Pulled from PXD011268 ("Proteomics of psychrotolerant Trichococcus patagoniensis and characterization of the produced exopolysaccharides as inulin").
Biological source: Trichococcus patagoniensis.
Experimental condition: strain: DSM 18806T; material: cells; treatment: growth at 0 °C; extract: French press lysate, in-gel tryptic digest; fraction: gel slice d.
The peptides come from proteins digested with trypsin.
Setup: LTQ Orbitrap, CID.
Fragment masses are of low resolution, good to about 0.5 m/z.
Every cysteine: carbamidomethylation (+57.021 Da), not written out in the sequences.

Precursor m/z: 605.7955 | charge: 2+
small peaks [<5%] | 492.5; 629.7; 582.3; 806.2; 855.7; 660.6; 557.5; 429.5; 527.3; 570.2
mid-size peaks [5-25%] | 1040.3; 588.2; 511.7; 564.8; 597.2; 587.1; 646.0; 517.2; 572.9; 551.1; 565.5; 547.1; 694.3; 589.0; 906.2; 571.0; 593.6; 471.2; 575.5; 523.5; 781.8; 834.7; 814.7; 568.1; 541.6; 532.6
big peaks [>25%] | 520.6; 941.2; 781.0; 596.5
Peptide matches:
- AVVCSEPYSAK - almost certain
Chemical formula: C52H83N13O18S; Theoretical neutral mass: 1209.5700 Da; Precursor error: +5.3 ppm; Bonds covered: 7 of 10; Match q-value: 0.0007; Protein match: Ribose-5-phosphate isomerase (C8U37_11645, A0A2T5IFT4); Taxon: Trichococcus patagoniensis
Annotated peaks:
y8(2+)	471.2
y9-H2O(2+)	511.7
b5	517.2
y9(2+)	520.6
y5-H2O	547.1
y10(2+)	570.2
prec-H2O(2+)	596.5
b6	646.0
y6	694.3
y7	781.0
y7 iso1	781.8
b8	906.2
y8	941.2
y9	1040.3